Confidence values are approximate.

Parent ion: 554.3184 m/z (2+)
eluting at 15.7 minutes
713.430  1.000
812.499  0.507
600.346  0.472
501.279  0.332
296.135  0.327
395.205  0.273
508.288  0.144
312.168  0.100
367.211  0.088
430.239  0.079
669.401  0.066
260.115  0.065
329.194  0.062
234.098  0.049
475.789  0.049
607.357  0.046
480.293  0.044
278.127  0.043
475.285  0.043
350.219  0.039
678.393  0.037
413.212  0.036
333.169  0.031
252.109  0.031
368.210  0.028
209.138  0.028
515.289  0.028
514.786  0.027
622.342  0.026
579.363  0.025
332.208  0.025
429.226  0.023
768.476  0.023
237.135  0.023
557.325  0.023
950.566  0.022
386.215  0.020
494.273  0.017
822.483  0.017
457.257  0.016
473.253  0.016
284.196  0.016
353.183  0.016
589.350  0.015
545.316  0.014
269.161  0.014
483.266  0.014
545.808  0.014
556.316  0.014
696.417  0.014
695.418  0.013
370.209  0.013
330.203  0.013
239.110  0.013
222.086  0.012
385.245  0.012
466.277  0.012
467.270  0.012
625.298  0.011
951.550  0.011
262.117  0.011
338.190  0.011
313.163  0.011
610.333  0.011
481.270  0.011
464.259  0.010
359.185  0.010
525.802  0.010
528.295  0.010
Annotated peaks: 209.138 -> HV-28 internal, 237.135 -> HV internal, 278.127 -> b3-18, 284.196 -> LVA internal, 296.135 -> b3, 312.168 -> y3-17, 329.194 -> y3, 350.219 -> HVL internal, 367.211 -> a4, 385.245 -> LVAT internal, 395.205 -> b4, 413.212 -> y4-17, 430.239 -> y4, 466.277 -> y9-18^2, 475.285 -> y9^2, 475.789 -> y9^2 M+1, 480.293 -> a5, 483.266 -> y5-18, 501.279 -> y5, 508.288 -> b5, 525.802 -> y10^2, 545.316 -> p-18^2, 545.808 -> p-17^2, 579.363 -> a6, 589.350 -> b6-18, 600.346 -> y6, 607.357 -> b6, 678.393 -> b7, 695.418 -> y7-18, 713.430 -> y7, 812.499 -> y8
Match: GTHVLVATPGR (prob. 99%)
PTMs: none
Calculated mass: 1106.6196 Da
Mass error: +2.4 ppm
Share of listed intensity explained: 83%
Bond coverage: 8 of 10
Residues whose order the peaks leave open: P9-R11

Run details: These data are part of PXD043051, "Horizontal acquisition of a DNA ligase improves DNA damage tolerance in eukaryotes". The sample derives from Adineta vaga. Conditions of this sample: material: whole animal soluble protein extract. Enzymatic digestion was performed using trypsin. Data acquired on timsTOF Pro.